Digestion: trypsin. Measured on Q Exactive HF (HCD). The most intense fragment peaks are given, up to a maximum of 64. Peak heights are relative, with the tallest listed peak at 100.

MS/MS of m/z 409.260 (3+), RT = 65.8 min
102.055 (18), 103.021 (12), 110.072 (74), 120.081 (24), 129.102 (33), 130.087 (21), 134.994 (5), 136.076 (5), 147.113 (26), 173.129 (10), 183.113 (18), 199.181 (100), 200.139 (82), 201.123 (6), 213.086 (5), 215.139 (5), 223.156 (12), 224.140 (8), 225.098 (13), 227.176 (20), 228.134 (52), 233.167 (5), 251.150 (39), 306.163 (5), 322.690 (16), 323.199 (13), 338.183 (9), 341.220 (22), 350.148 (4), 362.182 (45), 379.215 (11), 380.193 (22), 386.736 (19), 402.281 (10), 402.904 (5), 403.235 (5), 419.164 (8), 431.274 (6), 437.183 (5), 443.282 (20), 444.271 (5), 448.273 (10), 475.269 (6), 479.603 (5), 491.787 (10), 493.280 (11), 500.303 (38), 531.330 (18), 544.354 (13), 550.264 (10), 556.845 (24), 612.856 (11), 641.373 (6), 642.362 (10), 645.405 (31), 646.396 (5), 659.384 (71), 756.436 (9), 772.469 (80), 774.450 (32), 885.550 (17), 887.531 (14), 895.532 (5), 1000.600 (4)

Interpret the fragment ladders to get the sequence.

The neutral mass is 1224.758 Da for the 3+ precursor at m/z 409.260.

Reading from the C-terminal end, the y series starts at water plus a proton (19.018):
y1 147.113: +128.095 = K
y3 402.281: +255.168 = a gap consistent with R + V
y4 531.330: +129.049 = E
y5 659.384: +128.054 = Q
y6 772.469: +113.085 = L/I
y7 885.550: +113.081 = L/I
Between the last y ion and the whole peptide (MH+): 340.22 = an unread stretch

b ladder, starting at 1.007 for a proton, read from the N-terminus:
b2 227.176: +226.169 = a gap consistent with L/I + L/I
b3 341.220: +114.044 = N

Result: [226.169 Da]NLLQE[255.168 Da]K, incomplete where a mass is shown. Leu and Ile weigh the same, so both are written L.

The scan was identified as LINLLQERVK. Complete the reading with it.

LI accounts for the 226.169 gap (calc. 226.168).
RV accounts for the 255.168 gap (calc. 255.170).
Whole peptide: calculated 1224.755 Da, measured 1224.758.

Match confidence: 99%
Fragment assignments:
  102.055 imm. E
  129.102 y1-H2O
  130.087 y1-NH3
  147.113 y1
  199.181 a2
  200.139 int. IN-CO
  227.176 b2
  228.134 int. IN
  341.220 b3
  386.736 y6++
  402.281 y3
  443.282 y7++
  491.787 y8-NH3++
  500.303 y8++
  531.330 y4
  556.845 y9++
  641.373 y5-H2O
  642.362 y5-NH3
  659.384 y5
  772.469 y6
  885.550 y7